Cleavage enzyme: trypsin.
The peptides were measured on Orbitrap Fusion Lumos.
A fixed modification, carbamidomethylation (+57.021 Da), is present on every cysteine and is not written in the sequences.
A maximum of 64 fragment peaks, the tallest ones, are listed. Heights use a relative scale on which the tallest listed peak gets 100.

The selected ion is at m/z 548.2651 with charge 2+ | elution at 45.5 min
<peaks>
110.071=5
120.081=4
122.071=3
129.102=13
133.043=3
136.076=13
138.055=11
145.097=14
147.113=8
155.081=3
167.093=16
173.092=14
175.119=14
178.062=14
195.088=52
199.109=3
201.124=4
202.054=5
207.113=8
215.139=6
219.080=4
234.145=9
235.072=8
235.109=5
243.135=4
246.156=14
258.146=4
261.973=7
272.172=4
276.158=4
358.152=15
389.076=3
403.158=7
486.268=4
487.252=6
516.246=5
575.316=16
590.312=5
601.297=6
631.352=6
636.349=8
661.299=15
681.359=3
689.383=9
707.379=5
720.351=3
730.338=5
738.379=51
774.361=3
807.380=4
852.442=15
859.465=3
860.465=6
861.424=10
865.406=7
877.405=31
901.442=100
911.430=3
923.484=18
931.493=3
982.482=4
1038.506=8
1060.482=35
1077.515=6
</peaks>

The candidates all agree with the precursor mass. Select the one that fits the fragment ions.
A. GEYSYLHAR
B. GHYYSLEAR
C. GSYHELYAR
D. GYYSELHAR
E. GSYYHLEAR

Pick B, GHYYSLEAR.

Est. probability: 0.99
Matched peaks: y7 = 901.442; b2 = 195.088; y6 = 738.379; a2 = 167.093; y5 = 575.316; b3 = 358.152; y1 = 175.119; y2 = 246.156; imm(Y) = 136.076; y8 = 1038.506; int LE-CO = 215.139; imm(H) = 110.071; int SL = 201.124; int LE = 243.135
Likely interfering peptide: TAAYVNSIEK, 2+, precursor 548.29. Ions: y1 = 147.113; b2 = 173.092; y2 = 276.158; y5 = 590.312; y6 = 689.383; y7 = 852.442; y8 = 923.484